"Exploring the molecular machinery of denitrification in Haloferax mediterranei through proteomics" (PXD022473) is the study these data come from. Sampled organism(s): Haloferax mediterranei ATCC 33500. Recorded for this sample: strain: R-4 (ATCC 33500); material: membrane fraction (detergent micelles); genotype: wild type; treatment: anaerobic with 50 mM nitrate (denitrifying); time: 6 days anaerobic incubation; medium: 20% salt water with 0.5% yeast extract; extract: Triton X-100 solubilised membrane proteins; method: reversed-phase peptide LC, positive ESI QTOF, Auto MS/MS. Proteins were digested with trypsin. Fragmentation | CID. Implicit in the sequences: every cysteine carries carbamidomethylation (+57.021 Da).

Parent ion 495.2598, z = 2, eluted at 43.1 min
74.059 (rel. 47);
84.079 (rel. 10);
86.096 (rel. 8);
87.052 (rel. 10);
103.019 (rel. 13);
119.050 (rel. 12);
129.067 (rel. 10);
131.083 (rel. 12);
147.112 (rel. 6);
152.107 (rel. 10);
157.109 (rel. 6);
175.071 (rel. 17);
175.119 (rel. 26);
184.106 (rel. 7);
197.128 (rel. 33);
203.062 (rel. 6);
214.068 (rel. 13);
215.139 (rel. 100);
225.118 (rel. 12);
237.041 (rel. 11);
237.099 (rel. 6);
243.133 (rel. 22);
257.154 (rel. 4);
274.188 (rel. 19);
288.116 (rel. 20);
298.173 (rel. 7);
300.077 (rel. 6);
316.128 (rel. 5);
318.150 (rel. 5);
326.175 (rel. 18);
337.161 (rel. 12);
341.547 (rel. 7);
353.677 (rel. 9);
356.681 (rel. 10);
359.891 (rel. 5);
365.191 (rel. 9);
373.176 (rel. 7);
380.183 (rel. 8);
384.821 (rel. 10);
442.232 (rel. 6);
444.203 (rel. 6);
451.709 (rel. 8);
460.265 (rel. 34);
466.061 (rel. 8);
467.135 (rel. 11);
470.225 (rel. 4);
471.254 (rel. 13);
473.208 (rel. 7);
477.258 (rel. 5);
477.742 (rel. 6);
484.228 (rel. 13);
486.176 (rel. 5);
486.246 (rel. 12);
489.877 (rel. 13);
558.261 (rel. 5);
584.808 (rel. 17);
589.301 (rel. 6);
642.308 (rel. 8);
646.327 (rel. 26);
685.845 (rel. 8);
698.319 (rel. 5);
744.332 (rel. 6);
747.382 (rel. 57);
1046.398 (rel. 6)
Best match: EITGEWVR
Confidence: 99%
Modified residues: none; Intensity explained: 49%; Backbone bonds with an ion: 6 of 7
Fragment ions:
| m/z | ion |
|---|---|
| 175.119 | y1 |
| 274.188 | y2 |
| 460.265 | y3 |
| 589.301 | y4 |
| 646.327 | y5 |
| 747.382 | y6 |
| 243.133 | b2 |
| 157.109 | y1-H2O |
| 365.191 | y6-H2O++ |
| 326.175 | b3-H2O |
| 698.319 | b6-H2O |
| 215.139 | a2 |
| 486.246 | parent-H2O++ |
| 288.116 | TGE internal |
| 316.128 | EW internal |
| 74.059 | immonium T |
| 86.096 | immonium L/I |